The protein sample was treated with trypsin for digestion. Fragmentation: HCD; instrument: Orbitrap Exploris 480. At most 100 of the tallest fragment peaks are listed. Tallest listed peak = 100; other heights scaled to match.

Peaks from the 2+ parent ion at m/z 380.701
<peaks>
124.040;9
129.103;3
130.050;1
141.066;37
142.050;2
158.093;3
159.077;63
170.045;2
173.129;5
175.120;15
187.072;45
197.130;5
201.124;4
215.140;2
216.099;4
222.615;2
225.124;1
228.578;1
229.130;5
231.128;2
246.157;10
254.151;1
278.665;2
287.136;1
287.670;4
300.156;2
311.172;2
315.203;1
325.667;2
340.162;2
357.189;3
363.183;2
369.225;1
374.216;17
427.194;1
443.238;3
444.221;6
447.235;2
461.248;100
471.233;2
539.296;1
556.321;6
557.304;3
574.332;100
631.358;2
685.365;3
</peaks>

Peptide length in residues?
7 residues long.

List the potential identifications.
GELSQAR 90%

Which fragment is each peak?
175.120 = y1 +R | 246.157 = y2 +A | 374.216 = y3 +Q | 461.248 = y4 +S | 231.128 = y4++ | 574.332 = y5 +L | 287.670 = y5++ | 187.072 = b2 +GE | 300.156 = b3 +L | 158.093 = y1-NH3 | 229.130 = y2-NH3 | 357.189 = y3-NH3 | 443.238 = y4-H2O | 444.221 = y4-NH3 | 222.615 = y4-NH3++ | 556.321 = y5-H2O | 557.304 = y5-NH3 | 278.665 = y5-H2O++ | 685.365 = y6-H2O | 159.077 = a2 | 173.129 = internal LS-CO | 201.124 = internal LS | 216.099 = internal SQ | 287.136 = internal SQA

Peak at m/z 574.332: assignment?
The peak at m/z 574.332 is assigned to y5, which represents the last 5 residues (LSQAR), charge 1+.

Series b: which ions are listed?
b2 and b3.